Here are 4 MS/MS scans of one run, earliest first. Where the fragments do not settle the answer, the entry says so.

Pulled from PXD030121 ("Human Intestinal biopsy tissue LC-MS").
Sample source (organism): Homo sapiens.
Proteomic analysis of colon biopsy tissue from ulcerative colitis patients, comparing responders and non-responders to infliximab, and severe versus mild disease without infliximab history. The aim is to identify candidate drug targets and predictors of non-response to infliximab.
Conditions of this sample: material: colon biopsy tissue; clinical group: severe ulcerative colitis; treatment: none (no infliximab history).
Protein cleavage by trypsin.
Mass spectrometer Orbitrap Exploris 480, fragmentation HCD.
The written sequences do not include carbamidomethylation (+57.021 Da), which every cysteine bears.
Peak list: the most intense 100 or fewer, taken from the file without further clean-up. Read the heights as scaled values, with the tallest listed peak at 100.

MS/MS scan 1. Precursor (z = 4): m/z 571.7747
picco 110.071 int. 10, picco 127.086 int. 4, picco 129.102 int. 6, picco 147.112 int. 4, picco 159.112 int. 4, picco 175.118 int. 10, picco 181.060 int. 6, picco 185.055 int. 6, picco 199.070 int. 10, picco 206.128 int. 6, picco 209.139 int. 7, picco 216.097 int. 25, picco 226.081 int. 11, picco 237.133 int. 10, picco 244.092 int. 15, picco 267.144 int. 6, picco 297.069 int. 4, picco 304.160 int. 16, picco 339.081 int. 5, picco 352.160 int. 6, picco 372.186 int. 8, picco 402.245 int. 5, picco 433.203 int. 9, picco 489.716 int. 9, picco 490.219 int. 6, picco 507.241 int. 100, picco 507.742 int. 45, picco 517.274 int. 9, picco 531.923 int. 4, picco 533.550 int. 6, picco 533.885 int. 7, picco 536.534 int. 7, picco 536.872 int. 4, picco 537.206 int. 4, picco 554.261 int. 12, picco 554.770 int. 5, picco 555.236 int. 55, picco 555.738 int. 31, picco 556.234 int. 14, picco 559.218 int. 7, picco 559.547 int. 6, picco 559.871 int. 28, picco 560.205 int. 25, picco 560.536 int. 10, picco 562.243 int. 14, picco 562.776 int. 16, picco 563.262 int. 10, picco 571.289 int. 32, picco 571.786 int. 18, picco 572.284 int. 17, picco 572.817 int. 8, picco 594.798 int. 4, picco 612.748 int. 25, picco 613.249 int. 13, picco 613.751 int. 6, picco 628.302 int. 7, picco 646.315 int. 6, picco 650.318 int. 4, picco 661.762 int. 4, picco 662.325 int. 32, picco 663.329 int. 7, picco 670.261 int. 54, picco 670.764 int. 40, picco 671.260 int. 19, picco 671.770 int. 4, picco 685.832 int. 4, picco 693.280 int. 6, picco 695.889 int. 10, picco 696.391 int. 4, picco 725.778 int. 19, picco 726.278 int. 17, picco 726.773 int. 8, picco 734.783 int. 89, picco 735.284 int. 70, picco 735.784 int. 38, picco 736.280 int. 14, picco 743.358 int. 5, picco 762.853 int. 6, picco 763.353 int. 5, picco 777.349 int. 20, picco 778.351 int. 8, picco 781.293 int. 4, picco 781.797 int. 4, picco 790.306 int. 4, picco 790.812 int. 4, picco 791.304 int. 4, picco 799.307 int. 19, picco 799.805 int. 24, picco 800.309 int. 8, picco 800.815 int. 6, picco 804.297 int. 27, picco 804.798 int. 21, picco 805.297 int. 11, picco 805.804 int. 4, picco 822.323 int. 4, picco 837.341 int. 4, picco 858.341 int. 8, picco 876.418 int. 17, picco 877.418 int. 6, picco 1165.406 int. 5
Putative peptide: K[Carbamyl]FQGIKHECQANGPEDLNR
Certainty: 30%
Alternatives: KFQGIK[Carbamyl]HECQANGPEDLNR [10%]
These differ only in where the modification sits.
Peak labels (first sequence):
175.118 y1 +R
402.245 y3 +LN
517.274 y4 +D
646.315 y5 +E
743.358 y6 +P
372.186 y6(2+)
650.318 b10(2+)
685.832 b11(2+) +A
628.302 y5-H2O
693.280 y12-NH3(2+)
762.853 b13-NH3(2+)
110.071 imm. H
763.353 b13-NH3(2+)+i

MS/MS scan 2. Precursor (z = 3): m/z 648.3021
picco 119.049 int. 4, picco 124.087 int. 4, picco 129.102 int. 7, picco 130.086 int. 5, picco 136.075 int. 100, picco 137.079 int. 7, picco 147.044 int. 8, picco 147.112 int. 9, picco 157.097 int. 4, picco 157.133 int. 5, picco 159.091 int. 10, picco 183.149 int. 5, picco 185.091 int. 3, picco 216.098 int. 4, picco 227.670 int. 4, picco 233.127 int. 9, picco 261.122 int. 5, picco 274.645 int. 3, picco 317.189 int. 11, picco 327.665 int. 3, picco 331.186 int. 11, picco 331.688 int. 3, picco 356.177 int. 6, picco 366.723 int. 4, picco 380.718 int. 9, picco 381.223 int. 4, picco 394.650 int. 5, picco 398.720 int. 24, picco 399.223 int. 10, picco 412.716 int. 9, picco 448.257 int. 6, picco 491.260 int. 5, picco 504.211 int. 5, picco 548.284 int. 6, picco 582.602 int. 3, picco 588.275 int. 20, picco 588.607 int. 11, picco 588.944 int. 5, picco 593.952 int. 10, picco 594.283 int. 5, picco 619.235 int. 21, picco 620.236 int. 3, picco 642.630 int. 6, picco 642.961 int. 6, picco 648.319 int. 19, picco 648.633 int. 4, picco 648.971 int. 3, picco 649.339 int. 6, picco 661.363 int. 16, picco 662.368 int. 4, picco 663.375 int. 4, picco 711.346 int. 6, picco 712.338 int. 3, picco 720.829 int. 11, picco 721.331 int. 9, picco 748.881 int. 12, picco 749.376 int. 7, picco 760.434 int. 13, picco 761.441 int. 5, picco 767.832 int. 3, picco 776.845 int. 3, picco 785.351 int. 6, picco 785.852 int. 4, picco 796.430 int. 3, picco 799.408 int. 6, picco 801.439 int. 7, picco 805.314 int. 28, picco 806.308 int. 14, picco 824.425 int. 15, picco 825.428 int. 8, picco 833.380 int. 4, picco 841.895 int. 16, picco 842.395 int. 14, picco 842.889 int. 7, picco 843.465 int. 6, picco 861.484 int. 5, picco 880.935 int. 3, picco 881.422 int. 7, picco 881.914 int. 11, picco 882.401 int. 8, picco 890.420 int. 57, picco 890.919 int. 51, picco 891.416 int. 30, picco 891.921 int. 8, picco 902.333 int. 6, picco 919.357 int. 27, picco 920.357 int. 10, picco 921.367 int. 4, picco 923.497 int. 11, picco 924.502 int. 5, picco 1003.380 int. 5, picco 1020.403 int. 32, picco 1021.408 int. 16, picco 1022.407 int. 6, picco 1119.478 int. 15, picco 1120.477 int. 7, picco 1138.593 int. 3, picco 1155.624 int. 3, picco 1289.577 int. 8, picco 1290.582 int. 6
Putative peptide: YPIEHGIITNWDD[Dehydrated]MEK
Certainty: 50%
Alternatives: YPIEHGIITNWDDME[Dehydrated]K [30%]; YPIEHGIITNWD[Dehydrated]DMEK [5%]
These differ only in where the modification sits.
Peak labels (first sequence):
147.112 y1 +K
504.211 y4 +D[Dehydrated]ME
619.235 y5 +D
805.314 y6 +W
919.357 y7 +N
1020.403 y8 +T
720.829 y12(2+)
785.351 y13(2+) +E
841.895 y14(2+) +I
890.420 y15(2+) +P
593.952 y15(3+)
261.122 b2 +YP
923.497 b8
1138.593 b10 +TN
129.102 y1-H2O
130.086 y1-NH3
394.650 y6-NH3(2+)
902.333 y7-NH3
1003.380 y8-NH3
776.845 y13-NH3(2+)
833.380 y14-NH3(2+)
881.422 y15-H2O(2+)
881.914 y15-NH3(2+)
711.346 b12-H2O(2+)
233.127 a2
642.630 prec-NH3(3+)
216.098 int(TN)
136.075 imm. Y
159.091 imm. W
137.079 imm. Y+i
594.283 y15(3+)+i
620.236 y5+i
642.961 prec-NH3(3+)+i
721.331 y12(2+)+i
785.852 y13(2+)+i
842.395 y14(2+)+i
842.889 y14(2+)+2i
890.919 y15(2+)+i
891.416 y15(2+)+2i
891.921 y15(2+)+3i
920.357 y7+i
921.367 y7+2i
924.502 b8+i
1021.408 y8+i
1022.407 y8+2i

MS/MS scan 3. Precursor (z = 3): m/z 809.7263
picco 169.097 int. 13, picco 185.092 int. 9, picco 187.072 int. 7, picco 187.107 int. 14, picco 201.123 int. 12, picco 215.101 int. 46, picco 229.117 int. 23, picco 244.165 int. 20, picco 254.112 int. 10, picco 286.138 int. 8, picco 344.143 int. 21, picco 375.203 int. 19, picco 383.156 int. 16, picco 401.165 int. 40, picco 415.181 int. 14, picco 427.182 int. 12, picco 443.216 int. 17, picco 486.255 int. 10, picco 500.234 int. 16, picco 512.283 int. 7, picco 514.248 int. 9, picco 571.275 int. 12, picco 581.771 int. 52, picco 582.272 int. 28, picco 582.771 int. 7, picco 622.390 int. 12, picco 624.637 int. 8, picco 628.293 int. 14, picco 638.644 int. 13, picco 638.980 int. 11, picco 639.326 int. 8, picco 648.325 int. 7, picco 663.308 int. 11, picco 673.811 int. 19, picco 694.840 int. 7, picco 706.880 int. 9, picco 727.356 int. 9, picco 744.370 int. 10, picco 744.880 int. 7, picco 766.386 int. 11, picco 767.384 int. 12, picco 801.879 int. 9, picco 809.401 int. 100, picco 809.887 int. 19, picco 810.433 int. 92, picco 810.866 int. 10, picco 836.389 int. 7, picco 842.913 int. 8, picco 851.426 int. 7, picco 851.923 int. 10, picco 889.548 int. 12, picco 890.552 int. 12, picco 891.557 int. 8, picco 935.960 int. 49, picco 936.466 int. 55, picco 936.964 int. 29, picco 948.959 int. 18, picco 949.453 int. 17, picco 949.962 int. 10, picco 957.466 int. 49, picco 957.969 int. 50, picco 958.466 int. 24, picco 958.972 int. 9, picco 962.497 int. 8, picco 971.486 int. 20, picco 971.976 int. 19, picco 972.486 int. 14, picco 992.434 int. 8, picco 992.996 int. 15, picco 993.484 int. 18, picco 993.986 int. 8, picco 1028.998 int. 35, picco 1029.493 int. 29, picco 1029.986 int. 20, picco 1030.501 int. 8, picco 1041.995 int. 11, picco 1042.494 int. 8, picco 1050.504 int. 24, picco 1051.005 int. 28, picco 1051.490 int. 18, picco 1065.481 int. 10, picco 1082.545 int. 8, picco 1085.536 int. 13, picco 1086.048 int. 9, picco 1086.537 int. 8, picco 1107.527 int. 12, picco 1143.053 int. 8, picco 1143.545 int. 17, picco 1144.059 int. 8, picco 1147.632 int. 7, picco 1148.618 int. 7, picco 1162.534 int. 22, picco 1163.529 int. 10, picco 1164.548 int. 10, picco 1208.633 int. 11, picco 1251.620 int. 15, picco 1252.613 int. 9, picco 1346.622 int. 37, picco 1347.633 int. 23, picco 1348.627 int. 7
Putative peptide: VDIDAPDVDVHGPDWHLK[Carbamyl]MPK
Certainty: 90%
Formula: C108H163N29O33S; Matched intensity: 31%; Bond coverage: 12 of 20; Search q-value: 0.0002; From protein: Neuroblast differentiation-associated protein AHNAK (AHNAK, Q09666); Taxon: Homo sapiens; Residues the ladder does not order: P6-D7, G12-K18, P20-K21
Peak labels:
244.165 y2 +PK
375.203 y3 +M
1251.620 y10
694.840 y11(2+) +H
744.370 y12(2+) +V
801.879 y13(2+) +D
851.426 y14(2+) +V
957.466 y16(2+) +PD
992.996 y17(2+) +A
1050.504 y18(2+) +D
1164.548 y20(2+) +DI
215.101 b2 +VD
443.216 b4 +ID
514.248 b5 +A
842.913 y14-NH3(2+)
948.959 y16-NH3(2+)
1041.995 y18-NH3(2+)
187.107 a2
486.255 a5
344.143 int(DID)
415.181 int(DIDA)
427.182 int(PDVD)
663.308 int(PDVDVH)
851.923 y14(2+)+i
949.453 y16-NH3(2+)+i
949.962 y16-NH3(2+)+2i
957.969 y16(2+)+i
958.466 y16(2+)+2i
958.972 y16(2+)+3i
1042.494 y18-NH3(2+)+i
1051.005 y18(2+)+i
1252.613 y10+i

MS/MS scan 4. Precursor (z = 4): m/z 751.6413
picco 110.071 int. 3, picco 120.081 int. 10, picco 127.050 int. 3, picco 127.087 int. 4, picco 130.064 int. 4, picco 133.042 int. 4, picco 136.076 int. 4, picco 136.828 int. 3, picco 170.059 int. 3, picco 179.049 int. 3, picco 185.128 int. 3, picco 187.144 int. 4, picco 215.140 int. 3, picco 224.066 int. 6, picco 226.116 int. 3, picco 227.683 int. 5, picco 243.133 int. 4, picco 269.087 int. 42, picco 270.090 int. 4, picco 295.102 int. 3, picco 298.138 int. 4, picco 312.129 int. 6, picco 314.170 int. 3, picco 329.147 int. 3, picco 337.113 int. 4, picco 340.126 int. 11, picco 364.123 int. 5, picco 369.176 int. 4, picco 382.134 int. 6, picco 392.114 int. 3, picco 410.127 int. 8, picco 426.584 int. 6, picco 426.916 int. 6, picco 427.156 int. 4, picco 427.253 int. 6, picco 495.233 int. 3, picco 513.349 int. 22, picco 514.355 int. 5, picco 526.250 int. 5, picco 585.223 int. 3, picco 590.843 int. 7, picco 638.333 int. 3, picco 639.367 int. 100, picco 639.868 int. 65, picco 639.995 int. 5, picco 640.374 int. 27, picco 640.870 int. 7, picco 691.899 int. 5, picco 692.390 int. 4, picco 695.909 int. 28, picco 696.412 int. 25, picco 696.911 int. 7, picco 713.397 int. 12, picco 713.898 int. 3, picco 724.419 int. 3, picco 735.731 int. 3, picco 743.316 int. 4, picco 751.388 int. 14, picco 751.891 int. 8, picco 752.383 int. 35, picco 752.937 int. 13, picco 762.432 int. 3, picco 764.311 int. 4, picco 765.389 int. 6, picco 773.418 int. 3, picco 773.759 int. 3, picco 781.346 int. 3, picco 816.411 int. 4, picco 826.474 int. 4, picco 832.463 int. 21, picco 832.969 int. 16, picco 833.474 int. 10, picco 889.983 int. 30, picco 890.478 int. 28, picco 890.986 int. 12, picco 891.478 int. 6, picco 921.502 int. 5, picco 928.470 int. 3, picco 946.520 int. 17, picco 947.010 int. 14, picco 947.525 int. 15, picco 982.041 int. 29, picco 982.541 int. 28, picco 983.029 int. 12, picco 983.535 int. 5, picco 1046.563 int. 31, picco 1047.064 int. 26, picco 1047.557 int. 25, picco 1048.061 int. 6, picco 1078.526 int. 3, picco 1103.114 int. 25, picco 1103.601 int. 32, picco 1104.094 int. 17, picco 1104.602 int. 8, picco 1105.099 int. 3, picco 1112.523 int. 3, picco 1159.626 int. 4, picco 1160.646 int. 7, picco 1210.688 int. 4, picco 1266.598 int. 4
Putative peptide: D[Dehydrated]GNASGTTLLEALDCILPPTRPTDKPLR
Certainty: 85%
Formula: C129H215N37O43S; Matched intensity: 67%; Bond coverage: 15 of 27; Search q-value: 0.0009; Residues the ladder does not order: D1-N3, G6-T7, T8-L9, C15-I16, P19-R21, P22-D24, K25-R28
Peak labels:
513.349 y4
826.474 y7 +PTD
590.843 y10(2+) +PTR
639.367 y11(2+) +P
426.584 y11(3+)
695.909 y12(2+) +L
832.463 y14(2+) +CI
889.983 y15(2+) +D
946.520 y16(2+) +L
982.041 y17(2+) +A
1046.563 y18(2+) +E
1103.114 y19(2+) +L
735.731 y19(3+)
269.087 b3 +D[Dehydrated]GN
340.126 b4 +A
427.156 b5 +S
585.223 b7 +GT
1112.523 b12
410.127 b5-NH3
781.346 b9-H2O
127.050 a2
312.129 a4
185.128 int(AL)
187.144 int(TL-CO)
215.140 int(TL)
243.133 int(LE)
314.170 int(LEA)
427.253 int(LLEA)
133.042 imm. C(cam)
270.090 b3+i
426.916 y11(3+)+i
514.355 y4+i
639.868 y11(2+)+i
640.374 y11(2+)+2i
640.870 y11(2+)+3i
696.412 y12(2+)+i
696.911 y12(2+)+2i
832.969 y14(2+)+i
833.474 y14(2+)+2i
890.478 y15(2+)+i
890.986 y15(2+)+2i
982.541 y17(2+)+i
1047.064 y18(2+)+i
1047.557 y18(2+)+2i
1048.061 y18(2+)+3i